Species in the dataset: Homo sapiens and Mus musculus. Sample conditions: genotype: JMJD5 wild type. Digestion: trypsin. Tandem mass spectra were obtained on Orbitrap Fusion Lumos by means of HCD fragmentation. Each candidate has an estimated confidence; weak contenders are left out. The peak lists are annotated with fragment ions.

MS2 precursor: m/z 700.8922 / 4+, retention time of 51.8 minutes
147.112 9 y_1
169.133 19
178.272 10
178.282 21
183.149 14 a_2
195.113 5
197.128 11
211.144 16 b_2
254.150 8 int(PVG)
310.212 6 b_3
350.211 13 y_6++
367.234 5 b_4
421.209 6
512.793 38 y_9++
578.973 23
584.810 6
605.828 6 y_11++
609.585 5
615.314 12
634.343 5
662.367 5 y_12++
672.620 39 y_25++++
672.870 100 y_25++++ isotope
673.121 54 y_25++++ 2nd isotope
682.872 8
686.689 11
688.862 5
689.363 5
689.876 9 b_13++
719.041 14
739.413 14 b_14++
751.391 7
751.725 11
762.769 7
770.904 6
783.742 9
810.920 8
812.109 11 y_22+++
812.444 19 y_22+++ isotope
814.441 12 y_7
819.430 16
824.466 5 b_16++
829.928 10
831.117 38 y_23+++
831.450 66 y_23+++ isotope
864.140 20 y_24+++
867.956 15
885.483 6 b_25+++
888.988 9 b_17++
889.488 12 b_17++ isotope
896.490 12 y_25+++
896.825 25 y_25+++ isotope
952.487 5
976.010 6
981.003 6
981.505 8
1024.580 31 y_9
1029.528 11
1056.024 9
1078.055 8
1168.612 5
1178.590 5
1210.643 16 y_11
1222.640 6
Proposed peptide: IPVGPETLGRIMNVIGEPIDERGPIK
Confidence: 99%
Could also be: nothing close
Mods: none
Molecular formula: C124H210N34O37S
Bond coverage: 12 of 25
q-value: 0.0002
Observed mass: 2799.540 Da
Residues whose order the peaks leave open: P5-N13, P18-I19, E21-I25